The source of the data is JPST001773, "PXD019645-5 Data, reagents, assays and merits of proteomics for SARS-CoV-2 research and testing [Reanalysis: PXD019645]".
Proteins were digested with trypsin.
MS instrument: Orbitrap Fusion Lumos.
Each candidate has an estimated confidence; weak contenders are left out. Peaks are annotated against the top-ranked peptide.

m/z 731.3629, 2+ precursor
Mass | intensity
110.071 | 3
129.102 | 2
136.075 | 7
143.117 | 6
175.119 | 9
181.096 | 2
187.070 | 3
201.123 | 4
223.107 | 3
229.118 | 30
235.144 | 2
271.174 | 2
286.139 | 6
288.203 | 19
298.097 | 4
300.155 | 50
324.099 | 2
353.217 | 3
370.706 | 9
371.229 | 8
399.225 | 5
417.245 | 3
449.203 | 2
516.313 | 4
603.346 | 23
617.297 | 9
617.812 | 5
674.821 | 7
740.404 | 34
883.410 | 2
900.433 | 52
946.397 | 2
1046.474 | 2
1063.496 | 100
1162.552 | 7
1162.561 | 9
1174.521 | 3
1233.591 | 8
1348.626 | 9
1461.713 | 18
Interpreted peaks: imm H (110.071) | imm Y (136.075) | y_1 (175.119) | internal DA (187.070) | a_2 (201.123) | b_2 (229.118) | y_2-17 (271.174) | internal DAV (286.139) | y_2 (288.203) | internal C(cam)H (298.097) | b_3 (300.155) | internal YC(cam) (324.099) | y_6^2 (370.706) | a_4 (371.229) | b_4 (399.225) | y_3 (417.245) | internal DAVY (449.203) | y_4 (516.313) | y_5 (603.346) | y_10^2 (617.297) | y_11^2 (674.821) | y_6 (740.404) | y_7-17 (883.410) | y_7 (900.433) | b_8 (946.397) | y_8-17 (1046.474) | y_8 (1063.496) | y_9 (1162.561) | b_10 (1174.521) | y_10 (1233.591) | y_11 (1348.626) | precursor (1461.713)
Top candidate: IDAVYC(cam)HSVELR, confident, 99%
Modified residues: carbamidomethylation on C6; Mass error: +2.1 ppm; Backbone bonds with an ion: 11 of 11; Order taken from the database: none